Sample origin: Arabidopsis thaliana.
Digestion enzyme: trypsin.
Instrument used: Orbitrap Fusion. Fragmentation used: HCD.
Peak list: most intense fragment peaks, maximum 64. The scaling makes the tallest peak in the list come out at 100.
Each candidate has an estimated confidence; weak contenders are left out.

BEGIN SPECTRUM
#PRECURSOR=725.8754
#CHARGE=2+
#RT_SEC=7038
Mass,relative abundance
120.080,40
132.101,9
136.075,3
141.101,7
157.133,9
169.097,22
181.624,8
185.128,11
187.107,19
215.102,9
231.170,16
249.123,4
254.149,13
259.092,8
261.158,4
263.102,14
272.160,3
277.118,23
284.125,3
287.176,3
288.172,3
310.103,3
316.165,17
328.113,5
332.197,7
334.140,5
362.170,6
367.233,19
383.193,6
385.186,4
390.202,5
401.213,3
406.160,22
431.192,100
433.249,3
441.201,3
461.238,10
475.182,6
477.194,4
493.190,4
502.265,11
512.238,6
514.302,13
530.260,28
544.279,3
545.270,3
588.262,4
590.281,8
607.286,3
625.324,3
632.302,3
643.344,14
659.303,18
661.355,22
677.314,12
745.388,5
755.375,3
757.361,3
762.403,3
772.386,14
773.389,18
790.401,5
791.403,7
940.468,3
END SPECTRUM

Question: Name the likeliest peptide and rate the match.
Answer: ALFEESIPAFDVL
Certainty: 0.99

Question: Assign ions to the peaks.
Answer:
120.080,immonium F
132.101,y1
157.133,a2
185.128,b2
231.170,y2
316.165,internal-PAF
332.197,b3
334.140,internal-AFD
362.170,internal-FDV
390.202,internal-LFE
406.160,internal-FEE
431.192,internal-PAFD
461.238,b4
493.190,internal-FEES
530.260,internal-PAFDV
590.281,b5
643.344,y6-H2O
659.303,b6-H2O
661.355,y6
677.314,b6
762.403,a7
772.386,b7-H2O
790.401,b7
940.468,b9-H2O

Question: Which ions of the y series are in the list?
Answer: y1, y2 and y6.